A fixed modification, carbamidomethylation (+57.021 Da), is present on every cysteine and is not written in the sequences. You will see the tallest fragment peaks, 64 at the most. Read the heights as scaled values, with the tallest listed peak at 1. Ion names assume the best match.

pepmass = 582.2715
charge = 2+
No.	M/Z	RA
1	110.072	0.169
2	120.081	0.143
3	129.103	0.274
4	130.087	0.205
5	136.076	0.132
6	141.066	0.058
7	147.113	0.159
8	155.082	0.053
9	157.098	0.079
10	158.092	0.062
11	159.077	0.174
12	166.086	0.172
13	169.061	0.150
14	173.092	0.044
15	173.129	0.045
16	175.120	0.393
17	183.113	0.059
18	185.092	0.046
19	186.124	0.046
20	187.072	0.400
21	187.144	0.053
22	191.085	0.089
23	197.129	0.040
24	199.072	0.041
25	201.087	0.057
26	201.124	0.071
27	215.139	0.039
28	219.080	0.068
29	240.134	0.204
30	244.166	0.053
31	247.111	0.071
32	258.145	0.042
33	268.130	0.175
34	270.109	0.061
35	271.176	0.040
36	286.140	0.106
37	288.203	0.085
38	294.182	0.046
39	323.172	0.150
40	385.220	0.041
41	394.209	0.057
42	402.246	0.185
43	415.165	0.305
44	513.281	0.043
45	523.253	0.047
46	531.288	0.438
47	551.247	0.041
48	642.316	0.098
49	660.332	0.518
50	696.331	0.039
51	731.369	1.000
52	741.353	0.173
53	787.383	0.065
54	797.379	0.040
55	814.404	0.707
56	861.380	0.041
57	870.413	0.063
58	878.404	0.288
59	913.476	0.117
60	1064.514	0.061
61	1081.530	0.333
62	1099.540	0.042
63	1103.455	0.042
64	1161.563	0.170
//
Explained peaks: 731.369 [y(6)] | 814.404 [y(7)-64] | 660.332 [y(5)] | 531.288 [y(4)] | 187.072 [b(2)] | 175.120 [y(1)] | 415.165 [b(4)-18] | 878.404 [y(7)] | 129.103 [int(GV-28)] | 402.246 [y(3)] | 268.130 [b(3)-18] | 159.077 [a(2)] | 169.061 [b(2)-18] | 913.476 [y(8)-64] | 286.140 [b(3)] | 642.316 [y(5)-18] | 191.085 [int(M(ox)A-28)] | 288.203 [y(2)] | 157.098 [int(GV)] | 247.111 [int(VM(ox))] | 219.080 [int(M(ox)A)] | 158.092 [y(1)-17] | 201.087 [int(AE)] | 173.092 [int(AE-28)] | 513.281 [y(4)-18] | 258.145 [a(3)] | 861.380 [y(7)-17] | 385.220 [y(3)-17] | 271.176 [y(2)-17]
Sequences that fit:
- EGVM(ox)AEENLR (prob. 99%)
PTMs: oxidation on M4 | Elemental formula: C46H78N14O19S | Error: -0.3 ppm | Backbone bonds with an ion: 8 of 9 | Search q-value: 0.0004 | Neutral mass: 1162.528 Da | Stretches of unproven order: E1-G2

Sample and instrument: The study covers Spodoptera frugiperda and Trichoplusia ni. Experimental condition: strain: Sf21; material: cells; extract: tryptic peptides, high pH reversed-phase prefractionated; method: MaxQuant Andromeda peak list, HCD FTMS. Digested with trypsin. Charge deconvolution was applied to those fragments whose charge was readable.